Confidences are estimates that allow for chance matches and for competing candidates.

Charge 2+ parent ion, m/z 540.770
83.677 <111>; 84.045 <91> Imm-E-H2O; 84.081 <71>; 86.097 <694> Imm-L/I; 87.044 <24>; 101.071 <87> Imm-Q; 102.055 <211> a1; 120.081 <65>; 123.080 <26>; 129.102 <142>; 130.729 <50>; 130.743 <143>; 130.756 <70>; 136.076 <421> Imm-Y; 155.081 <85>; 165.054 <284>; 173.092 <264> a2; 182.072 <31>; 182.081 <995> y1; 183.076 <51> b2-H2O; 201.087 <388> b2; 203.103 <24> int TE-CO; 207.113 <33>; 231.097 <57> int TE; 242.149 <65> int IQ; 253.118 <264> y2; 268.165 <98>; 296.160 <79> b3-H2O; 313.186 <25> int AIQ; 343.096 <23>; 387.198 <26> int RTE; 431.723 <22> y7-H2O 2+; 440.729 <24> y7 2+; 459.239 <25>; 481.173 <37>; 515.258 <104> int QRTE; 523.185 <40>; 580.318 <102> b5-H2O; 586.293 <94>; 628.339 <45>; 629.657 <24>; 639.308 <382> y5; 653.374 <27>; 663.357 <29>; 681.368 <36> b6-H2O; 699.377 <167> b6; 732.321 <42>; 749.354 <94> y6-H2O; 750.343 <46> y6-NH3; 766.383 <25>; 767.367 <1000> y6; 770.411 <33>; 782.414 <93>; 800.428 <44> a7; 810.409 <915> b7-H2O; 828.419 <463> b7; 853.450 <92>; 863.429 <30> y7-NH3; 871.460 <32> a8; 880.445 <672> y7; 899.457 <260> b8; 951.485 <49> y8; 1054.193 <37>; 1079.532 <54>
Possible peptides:
* EAIQRTEAY	0.99
Molecular formula: C46H73N13O17
Calculated mass: 1079.5247 Da
Matched intensity: 81%
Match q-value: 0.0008
From protein: Protein transport protein Sec16A (SEC16A, O15027)
Position in protein: 1778-1786
Species: Homo sapiens
Observed mass: 1079.525 Da
Stretches of unproven order: R5-T6

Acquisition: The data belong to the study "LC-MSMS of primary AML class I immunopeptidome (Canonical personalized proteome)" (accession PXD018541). This one is from Homo sapiens. No protease digestion was performed before the peptides were measured. Data were collected on Q Exactive HF.